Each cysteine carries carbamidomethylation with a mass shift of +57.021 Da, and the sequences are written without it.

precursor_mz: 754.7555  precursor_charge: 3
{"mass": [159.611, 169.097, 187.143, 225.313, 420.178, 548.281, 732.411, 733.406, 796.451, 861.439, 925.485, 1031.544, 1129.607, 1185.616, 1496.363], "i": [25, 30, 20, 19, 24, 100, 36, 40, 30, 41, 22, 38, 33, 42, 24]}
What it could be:
1) TLKAPDGLPALGPGLELAPFER, probable
Mass error: +1.2 ppm
Cleavages seen: 5 of 21
From protein: Glycoprotein endo-alpha-1,2-mannosidase-like protein (MANEAL, Q5VSG8)
Species: Homo sapiens
Precursor neutral mass: 2261.245 Da
Residues the ladder does not order: T1-L8, P9-L11, G12-P13, G14-L15, E16-A18, P19-R22
What each peak is: {"y4": 548.28, "y7": 861.44, "y9": 1031.54, "y11": 1185.62, "b8": 796.45, "a2": 187.14, "AP internal": 169.10}

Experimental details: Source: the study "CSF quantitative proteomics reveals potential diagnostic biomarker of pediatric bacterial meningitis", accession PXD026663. The sample was sourced from Homo sapiens. Label-free proteomics of cerebrospinal fluid from children with bacterial meningitis, viral meningitis and non-infected hospital controls. The aim is to find proteins that distinguish bacterial meningitis from the other groups as diagnostic biomarkers. Experimental condition: material: cerebrospinal fluid. Protein digestion was performed with trypsin. Tandem mass spectra were obtained on Q Exactive. Processing: isotope clusters collapsed and converted to charge 1; other peaks left as measured.